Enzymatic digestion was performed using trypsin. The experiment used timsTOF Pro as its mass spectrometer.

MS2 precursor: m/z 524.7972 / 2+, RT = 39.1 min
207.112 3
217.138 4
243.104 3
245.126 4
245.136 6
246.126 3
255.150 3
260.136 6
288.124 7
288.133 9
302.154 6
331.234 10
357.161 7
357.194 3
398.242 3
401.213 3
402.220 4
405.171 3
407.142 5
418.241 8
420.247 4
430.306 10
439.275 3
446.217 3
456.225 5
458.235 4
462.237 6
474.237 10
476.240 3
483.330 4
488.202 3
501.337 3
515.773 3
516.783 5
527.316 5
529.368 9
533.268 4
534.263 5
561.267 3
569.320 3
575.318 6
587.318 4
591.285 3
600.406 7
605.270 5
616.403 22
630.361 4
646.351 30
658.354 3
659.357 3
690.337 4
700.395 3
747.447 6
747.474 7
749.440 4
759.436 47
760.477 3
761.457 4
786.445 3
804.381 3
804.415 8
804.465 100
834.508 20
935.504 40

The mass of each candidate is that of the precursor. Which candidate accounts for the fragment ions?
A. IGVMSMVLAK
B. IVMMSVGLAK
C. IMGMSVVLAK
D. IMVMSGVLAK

C

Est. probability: 99%
Peak assignments: 331.234 (y(3)), 430.306 (y(4)), 529.368 (y(5)), 616.403 (y(6)), 747.447 (y(7)), 804.465 (y(8)), 935.504 (y(9)), 245.136 (b(2)), 302.154 (b(3)), 217.138 (a(2)), 407.142 (internal-MGMS)
Likely also present: TWLLDAATR, charge 2, m/z 523.78; its peaks: 288.133 (b(2)), 418.241 (y(4)), 533.268 (y(5)), 646.351 (y(6)), 759.436 (y(7))